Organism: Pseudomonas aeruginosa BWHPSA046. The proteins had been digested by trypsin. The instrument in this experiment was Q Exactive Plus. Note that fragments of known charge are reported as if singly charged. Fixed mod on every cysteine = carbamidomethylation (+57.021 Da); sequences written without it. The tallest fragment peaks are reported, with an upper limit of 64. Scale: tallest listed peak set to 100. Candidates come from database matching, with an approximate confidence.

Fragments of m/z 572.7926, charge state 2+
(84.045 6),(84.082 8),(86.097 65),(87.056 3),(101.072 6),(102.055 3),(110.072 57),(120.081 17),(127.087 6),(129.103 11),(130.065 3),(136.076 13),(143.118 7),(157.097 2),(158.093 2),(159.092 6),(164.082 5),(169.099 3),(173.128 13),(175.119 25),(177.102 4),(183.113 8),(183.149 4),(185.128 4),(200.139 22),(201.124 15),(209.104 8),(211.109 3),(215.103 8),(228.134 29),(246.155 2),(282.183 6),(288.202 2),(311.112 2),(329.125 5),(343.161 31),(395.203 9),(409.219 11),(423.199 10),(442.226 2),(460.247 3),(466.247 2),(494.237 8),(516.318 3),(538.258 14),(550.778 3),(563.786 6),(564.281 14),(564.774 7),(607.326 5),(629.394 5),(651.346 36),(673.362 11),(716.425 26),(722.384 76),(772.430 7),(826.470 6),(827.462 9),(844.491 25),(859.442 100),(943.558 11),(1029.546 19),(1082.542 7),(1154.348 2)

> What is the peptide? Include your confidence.
N[+0.9840]GIHALESFR
Match confidence: confident

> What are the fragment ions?
175.119 y1
409.219 y3
538.258 y4
651.346 y5
722.384 y6
859.442 y7
1029.546 y9
423.199 b4
494.237 b5
607.326 b6
158.093 y1-NH3
395.203 a4
563.786 parent-H2O(2+)
564.281 parent-NH3(2+)
185.128 AL internal
209.104 HA internal
84.045 Imm-E-H2O
86.097 Imm-L/I
102.055 Imm-E
110.072 Imm-H
120.081 Imm-F

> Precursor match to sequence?
That is an error of +2.9 ppm, since the calculated m/z is 572.7909.

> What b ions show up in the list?
b4, b5 and b6.